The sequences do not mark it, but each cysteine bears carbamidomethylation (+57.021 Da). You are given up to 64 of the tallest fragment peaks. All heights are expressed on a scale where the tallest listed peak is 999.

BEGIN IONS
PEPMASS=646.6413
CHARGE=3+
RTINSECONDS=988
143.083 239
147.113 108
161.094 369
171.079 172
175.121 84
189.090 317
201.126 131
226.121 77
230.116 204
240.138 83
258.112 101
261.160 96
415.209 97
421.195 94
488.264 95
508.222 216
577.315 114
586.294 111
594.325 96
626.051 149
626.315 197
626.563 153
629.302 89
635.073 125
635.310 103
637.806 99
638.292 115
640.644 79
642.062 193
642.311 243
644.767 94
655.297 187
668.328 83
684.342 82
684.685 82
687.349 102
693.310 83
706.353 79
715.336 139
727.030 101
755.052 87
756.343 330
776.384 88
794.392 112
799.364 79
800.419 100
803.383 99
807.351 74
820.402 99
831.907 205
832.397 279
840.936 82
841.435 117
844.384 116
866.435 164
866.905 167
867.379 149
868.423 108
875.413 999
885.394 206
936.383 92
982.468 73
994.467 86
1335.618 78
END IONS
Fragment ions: 147.113 -> y1, 161.094 -> a2, 171.079 -> b2-H2O, 189.090 -> b2, 258.112 -> b3-H2O, 261.160 -> y2, 415.209 -> internal SGNR, 421.195 -> y3, 508.222 -> y4, 640.644 -> parent-H2O(3+), 642.311 -> b13(2+), 655.297 -> y5, 756.343 -> y6, 794.392 -> y14-H2O(2+), 803.383 -> y14(2+), 831.907 -> y15(2+), 866.905 -> y16-NH3(2+), 867.379 -> y7-H2O, 868.423 -> b9, 875.413 -> y16(2+), 885.394 -> y7, 982.468 -> b10, 1335.618 -> y12
Plausible peptides:
  STSGNRPPANAETFSCNK	0.99
Elemental formula: C78H124N26O30S; Theoretical neutral mass: 1936.8697 Da; Explained intensity: 49%; Bonds covered: 13 of 17; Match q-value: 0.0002; From protein: Structural maintenance of chromosomes flexible hinge domain-containing protein 1 (SMCHD1, A6NHR9); Residues: 1418-1435; Cleavage: one end was not made by the enzyme

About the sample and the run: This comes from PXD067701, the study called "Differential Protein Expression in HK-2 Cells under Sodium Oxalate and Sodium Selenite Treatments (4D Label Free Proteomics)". The sample was sourced from Homo sapiens. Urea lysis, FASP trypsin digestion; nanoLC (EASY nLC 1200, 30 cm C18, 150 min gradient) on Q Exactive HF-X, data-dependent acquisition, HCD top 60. Sample conditions: strain: HK-2; material: cells; treatment: sodium oxalate. Proteins were digested with trypsin. Fragmentation type: HCD.